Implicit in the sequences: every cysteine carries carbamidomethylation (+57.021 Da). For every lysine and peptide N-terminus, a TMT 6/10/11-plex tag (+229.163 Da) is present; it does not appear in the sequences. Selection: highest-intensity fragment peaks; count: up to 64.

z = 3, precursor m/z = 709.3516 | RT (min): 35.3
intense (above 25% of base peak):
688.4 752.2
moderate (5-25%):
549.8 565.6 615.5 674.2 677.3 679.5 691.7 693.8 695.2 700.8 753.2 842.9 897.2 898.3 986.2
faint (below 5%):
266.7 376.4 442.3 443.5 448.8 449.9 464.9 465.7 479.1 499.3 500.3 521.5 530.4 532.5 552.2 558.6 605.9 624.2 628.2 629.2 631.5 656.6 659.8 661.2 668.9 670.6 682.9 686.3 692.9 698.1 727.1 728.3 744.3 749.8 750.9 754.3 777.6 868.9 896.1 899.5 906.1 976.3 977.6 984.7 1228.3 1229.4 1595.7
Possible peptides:
1. CSCDPGYELAPDKR	probable
Mods: only the fixed ones | Error: -0.4 ppm | Protein match: Bone morphogenetic protein 1 (BMP1, P13497) | Residues: 572-585 | Taxon: Homo sapiens | Precursor neutral mass: 2125.033 Da
Interpreted peaks: 532.5 [y2]; 266.7 [y2^2]; 464.9 [y6^2]; 752.2 [b4]; 682.9 [b10-H2O^2]; 753.2 [b4 M+1]

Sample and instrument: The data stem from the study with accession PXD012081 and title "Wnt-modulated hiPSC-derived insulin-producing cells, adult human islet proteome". In terms of species, the sample is from Homo sapiens. The sample: run type: fraction series; material: hiPSC-derived pancreatic endocrine cells and adult pancreatic islets (mixed in TMT pool); extract: basic pH reversed-phase peptide fraction. Digestion: trypsin. Precursors were fragmented using CID; instrument: Orbitrap Fusion. Low-resolution MS/MS; allow 0.5 m/z on fragment masses.